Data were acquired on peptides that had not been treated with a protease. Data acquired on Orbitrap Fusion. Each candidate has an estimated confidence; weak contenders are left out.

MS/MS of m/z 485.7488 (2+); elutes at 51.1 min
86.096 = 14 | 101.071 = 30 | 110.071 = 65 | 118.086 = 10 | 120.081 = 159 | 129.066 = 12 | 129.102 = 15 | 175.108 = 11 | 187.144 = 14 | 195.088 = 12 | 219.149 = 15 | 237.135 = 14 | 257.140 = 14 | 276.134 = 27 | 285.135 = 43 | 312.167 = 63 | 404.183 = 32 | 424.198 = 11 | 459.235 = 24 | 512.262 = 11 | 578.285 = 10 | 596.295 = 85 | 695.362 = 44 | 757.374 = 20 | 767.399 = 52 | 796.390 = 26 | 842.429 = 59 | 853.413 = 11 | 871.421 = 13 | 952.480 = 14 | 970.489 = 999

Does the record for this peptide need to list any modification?
No reportable modification.

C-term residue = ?
Valine (V).

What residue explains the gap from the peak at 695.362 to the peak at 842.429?
The difference is 147.067, which corresponds to phenylalanine (F), residue mass 147.068.

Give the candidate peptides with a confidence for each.
1) GAFVHFHGV (prob. 0.99)

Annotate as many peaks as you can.
101.071: a2; 110.071: imm. H; 118.086: y1; 120.081: imm. F; 129.066: b2; 175.108: y2; 276.134: b3; 312.167: y3; 459.235: y4; 512.262: b5; 596.295: y5; 695.362: y6; 796.390: b7; 842.429: y7; 853.413: b8; 970.489: prec

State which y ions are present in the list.
y1, y2, y3, y4, y5, y6 and y7.

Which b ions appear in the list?
b2, b3, b5, b7 and b8.